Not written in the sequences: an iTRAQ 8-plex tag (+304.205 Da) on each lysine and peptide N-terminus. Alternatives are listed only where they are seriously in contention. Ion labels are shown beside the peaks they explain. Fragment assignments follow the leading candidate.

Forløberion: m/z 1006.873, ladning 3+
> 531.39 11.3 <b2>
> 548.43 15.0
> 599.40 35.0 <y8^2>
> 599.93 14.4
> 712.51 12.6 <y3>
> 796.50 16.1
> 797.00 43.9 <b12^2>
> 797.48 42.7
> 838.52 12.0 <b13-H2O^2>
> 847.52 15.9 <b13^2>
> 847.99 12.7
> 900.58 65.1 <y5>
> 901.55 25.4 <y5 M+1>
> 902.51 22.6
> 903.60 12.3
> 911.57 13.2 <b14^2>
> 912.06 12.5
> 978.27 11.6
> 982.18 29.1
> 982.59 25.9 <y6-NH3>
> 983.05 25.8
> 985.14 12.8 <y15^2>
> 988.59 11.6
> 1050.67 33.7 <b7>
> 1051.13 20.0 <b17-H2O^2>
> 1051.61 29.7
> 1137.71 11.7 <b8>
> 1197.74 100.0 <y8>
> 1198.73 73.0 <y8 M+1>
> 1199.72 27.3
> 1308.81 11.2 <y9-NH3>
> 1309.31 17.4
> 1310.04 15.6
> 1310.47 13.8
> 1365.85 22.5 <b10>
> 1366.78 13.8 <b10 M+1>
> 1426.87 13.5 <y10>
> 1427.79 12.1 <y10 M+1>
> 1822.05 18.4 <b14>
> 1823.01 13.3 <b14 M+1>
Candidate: LLDFGSLSN[Deamidated]LQVTQPTVGMNFK
Estimated probability: 0.70
Alternative assignments: LLDFGSLSNLQ[Deamidated]VTQPTVGMNFK (confidence 0.10); other (confidence 0.20)
Localization is not certain.
Precursor neutral mass: 3017.597 Da

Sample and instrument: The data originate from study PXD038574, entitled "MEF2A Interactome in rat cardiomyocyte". In terms of species, the sample is from Rattus norvegicus. Recorded for this sample: strain: Sprague Dawley; material: primary neonatal cardiomyocytes; treatment: anti-Flag immunoprecipitation; medium: DMEM/F12 with 10% fetal bovine serum; mixed conditions: 3 Flag-MEF2A transfected and 3 non-transfected control IPs. The proteins were cleaved with trypsin. MS instrument: Orbitrap Fusion | fragmentation: CID. The fragment scans are low resolution (about ±0.5 m/z).